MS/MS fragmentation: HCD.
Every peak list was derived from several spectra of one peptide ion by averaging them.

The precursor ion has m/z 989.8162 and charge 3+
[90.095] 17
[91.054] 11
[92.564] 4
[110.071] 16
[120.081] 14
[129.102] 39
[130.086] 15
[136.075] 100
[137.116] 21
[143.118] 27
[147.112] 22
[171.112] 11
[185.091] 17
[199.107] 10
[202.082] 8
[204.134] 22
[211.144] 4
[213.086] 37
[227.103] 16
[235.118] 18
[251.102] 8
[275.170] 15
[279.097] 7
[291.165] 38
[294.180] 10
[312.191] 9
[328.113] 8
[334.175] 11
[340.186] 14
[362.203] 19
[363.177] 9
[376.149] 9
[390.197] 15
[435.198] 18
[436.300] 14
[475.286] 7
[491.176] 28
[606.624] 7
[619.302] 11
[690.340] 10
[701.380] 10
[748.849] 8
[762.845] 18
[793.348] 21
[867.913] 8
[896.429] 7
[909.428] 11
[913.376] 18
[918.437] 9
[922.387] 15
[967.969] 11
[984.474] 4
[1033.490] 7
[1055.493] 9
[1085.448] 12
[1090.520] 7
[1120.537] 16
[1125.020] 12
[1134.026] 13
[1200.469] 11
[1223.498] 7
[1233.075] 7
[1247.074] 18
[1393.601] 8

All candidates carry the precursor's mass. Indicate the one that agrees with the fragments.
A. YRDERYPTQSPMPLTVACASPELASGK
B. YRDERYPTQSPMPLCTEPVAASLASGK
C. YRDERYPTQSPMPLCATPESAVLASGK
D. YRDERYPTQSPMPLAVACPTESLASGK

Select A (YRDERYPTQSPMPLTVACASPELASGK). For the b and y ions, the match counts are 15 for A, 10 for B, 10 for C and 10 for D.

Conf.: confident, 99%
Ion assignments:
  147.112 y1
  204.134 y2
  291.165 y3
  362.203 y4
  475.286 y5
  701.380 y7
  1033.490 y11
  435.198 b3
  762.845 b12^2
  867.913 b14^2
  918.437 b15^2
  967.969 b16^2
  1090.520 b19^2
  1134.026 b20^2
  1247.074 b22^2
  129.102 y1-18
  130.086 y1-17
  909.428 b15-18^2
  1125.020 b20-18^2
  294.180 int PLT-18
  312.191 int PLT
  340.186 int PEL
  136.075 imm Y